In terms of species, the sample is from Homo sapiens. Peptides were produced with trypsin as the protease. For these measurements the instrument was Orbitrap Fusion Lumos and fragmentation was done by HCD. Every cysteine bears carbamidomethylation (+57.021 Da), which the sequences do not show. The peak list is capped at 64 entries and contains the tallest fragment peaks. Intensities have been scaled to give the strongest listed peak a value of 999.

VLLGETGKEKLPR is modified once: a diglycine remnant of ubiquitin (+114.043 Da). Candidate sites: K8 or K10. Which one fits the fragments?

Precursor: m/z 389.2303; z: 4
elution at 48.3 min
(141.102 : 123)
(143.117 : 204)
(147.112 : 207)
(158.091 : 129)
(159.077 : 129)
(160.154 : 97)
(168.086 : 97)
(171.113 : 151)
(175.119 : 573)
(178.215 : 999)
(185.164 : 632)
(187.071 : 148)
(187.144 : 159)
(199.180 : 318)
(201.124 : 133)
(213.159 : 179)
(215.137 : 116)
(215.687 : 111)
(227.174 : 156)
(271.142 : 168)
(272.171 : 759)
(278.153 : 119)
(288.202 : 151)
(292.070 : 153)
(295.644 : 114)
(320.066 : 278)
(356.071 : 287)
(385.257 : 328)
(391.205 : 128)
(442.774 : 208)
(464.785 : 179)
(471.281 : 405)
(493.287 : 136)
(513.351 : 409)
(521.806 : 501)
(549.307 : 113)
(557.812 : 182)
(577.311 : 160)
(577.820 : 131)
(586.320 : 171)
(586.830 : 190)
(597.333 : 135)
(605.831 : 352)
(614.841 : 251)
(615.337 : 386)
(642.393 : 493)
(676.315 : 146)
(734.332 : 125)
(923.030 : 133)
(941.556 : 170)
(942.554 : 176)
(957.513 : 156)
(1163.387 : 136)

It sits on K8: VLLGETGK[GG]EKLPR. Placement on K8 fits y4 at 513.351 and y5 at 642.393; placement on K10 does not.

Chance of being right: 99%
Matched peaks:
143.12	int(LG-28)
158.09	y1-17
159.08	int(TG)
171.11	int(LG)
175.12	y1
185.16	a2
187.07	int(GE)
199.18	int(LL-28)
213.16	b2
227.17	int(LL)
272.17	y2
385.26	y3
442.77	y6^2
471.28	y7^2
513.35	y4
521.81	y8^2
577.31	y9-18^2
577.82	y9-17^2
586.32	y9^2
605.83	y10-18^2
614.84	y10^2
642.39	y5
941.56	y7
942.55	y7 13C